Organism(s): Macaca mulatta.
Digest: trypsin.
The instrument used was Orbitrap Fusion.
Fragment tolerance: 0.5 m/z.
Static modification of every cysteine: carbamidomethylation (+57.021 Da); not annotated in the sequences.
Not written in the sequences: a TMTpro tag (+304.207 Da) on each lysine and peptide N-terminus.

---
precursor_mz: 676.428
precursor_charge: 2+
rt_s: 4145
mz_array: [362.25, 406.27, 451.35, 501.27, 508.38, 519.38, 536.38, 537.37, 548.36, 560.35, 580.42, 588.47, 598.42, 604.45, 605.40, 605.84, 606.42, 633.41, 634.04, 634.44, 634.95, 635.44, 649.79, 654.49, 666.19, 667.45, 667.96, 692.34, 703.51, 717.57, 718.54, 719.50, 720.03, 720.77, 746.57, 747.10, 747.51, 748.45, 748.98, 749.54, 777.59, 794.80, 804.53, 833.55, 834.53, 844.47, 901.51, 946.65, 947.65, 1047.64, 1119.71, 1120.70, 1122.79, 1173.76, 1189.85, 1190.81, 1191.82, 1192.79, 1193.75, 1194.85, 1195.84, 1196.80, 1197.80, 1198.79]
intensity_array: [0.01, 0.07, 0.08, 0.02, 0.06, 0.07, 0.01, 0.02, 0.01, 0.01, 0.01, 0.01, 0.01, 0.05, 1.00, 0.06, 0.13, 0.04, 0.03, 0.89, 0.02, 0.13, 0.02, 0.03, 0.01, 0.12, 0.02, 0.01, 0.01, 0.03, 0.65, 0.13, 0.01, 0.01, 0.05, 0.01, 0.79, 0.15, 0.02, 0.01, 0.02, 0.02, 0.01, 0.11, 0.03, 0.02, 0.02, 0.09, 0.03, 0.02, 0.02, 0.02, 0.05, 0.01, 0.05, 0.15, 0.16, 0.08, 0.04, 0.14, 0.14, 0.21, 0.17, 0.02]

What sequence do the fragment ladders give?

Charge 2+ and m/z 676.428 put the neutral mass of the precursor at 1350.841 Da.

Start at 19.018 (water plus a proton) and follow the y series from the C-terminus:
y1 451.35: +432.33 = K(+304.21)
y2 508.38: +57.03 = G
y3 605.40: +97.02 = P
y4 718.54: +113.14 = L/I
y5 833.55: +115.01 = D
y6 946.65: +113.10 = L/I
Delta mass, final y ion to intact peptide (MH+): 405.20 = T with the terminal +304.21

b ions, from the N-terminus, starting at a proton (1.007):
b1 406.27: +405.26 = T with the terminal +304.21
b2 519.38: +113.11 = L/I
b3 634.44: +115.06 = D
b4 747.51: +113.07 = L/I
b5 844.47: +96.96 = P
b6 901.51: +57.04 = G
What is left from the last b ion to MH+ less water: 432.33 = K(+304.21)

We match the spectrum to TLDIPGK, calculated mass 1350.837 Da. The mass differences alone cannot distinguish L from I.

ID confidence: 99%
Assigned peaks: 451.35: y1; 508.38: y2; 605.40: y3; 718.54: y4; 833.55: y5; 946.65: y6; 406.27: b1; 519.38: b2; 634.44: b3; 747.51: b4; 844.47: b5; 901.51: b6; 667.45: precursor-H2O++; 719.50: y4 13C; 748.45: b4 13C; 834.53: y5 13C; 947.65: y6 13C